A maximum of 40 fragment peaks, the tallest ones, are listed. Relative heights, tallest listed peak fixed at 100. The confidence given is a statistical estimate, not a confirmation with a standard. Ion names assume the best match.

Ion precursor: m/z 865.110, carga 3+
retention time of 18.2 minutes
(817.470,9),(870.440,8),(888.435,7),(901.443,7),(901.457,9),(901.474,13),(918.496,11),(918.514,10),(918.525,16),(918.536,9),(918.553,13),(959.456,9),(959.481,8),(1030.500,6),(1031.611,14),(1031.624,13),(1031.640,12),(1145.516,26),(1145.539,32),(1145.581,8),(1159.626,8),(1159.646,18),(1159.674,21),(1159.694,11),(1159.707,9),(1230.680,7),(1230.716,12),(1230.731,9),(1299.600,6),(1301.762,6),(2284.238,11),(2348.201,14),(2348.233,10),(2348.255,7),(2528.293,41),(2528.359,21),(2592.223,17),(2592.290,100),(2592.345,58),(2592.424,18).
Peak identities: y6 817.47 | y7 +T 918.51 | y8 +I 1031.61 | y9 +Q 1159.65 | y10 +A 1230.68 | y11 +A 1301.76 | b7 888.44 | b8 +A 959.46 | b9 +A 1030.50 | b10 +D 1145.52 | y7-NH3 901.47 | b7-H2O 870.44 | b12-CH4SO 1299.60
Possible sequences:
#1 EDLRSWTAADM[+15.9949]AAQITKRKWEA - 90%
Modifications: oxidation on M11
Calculated monoisotopic mass: 2592.2755 Da
Bond coverage: 10 of 21
Order taken from the database: E1-T7, K17-A22

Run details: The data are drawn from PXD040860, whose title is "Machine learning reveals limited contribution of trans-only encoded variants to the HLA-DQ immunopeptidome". This one is from Homo sapiens. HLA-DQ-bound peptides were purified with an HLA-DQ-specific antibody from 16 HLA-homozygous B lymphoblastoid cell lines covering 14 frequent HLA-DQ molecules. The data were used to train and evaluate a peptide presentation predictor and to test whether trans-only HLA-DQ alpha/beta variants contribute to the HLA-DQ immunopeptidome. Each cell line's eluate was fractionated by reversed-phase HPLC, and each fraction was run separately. Sample conditions: run type: fraction series; strain: IHW09060; material: HLA-homozygous B lymphoblastoid cells; medium: RPMI with 15% fetal bovine serum and sodium pyruvate; extract: HLA-DQ-bound peptides (SPVL3 antibody affinity eluate); fraction: RP-HPLC fraction 23. No protease step here; the peptides were measured undigested. Instrument: TripleTOF 5600.